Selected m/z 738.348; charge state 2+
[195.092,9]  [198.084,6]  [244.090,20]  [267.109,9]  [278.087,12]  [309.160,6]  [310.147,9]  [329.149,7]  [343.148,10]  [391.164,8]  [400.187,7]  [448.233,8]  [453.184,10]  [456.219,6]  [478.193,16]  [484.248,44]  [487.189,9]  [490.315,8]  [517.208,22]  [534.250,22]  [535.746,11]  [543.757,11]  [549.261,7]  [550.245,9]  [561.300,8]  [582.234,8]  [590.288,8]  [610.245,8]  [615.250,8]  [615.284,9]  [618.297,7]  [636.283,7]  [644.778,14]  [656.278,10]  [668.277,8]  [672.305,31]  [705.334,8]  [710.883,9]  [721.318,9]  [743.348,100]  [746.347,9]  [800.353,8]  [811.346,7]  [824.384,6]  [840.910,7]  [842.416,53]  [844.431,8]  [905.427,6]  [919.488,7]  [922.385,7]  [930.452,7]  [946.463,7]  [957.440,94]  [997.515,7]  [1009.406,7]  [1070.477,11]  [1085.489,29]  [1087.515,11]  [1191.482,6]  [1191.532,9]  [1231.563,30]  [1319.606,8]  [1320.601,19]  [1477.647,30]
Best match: GVSFQDVAGMHEAK (confidence 99%)
Theoretical neutral mass: 1474.6875 Da | Matched intensity: 48% | Backbone bonds with an ion: 8 of 13 | Measured neutral mass: 1474.681 Da
Fragment matches:
244.090  int QD
267.109  int HE
478.193  int SFQD
484.248  y4
534.250  y10-H2O++
615.284  y5
656.278  b13-H2O++
672.305  y6
743.348  y7
842.416  y8
957.440  y9
1085.489  y10
1319.606  y12

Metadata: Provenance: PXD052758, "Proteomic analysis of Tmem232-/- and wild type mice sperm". This one is from Mus musculus. The sample: material: sperm from caudal epididymis; time: 8 weeks old; multiplexed genotypes: Tmem232 knockout and wild type. Enzymatic digestion was performed using trypsin. Instrument: timsTOF Pro. Multiply charged fragments may be listed at their singly charged m/z, since the data were charge-deconvoluted.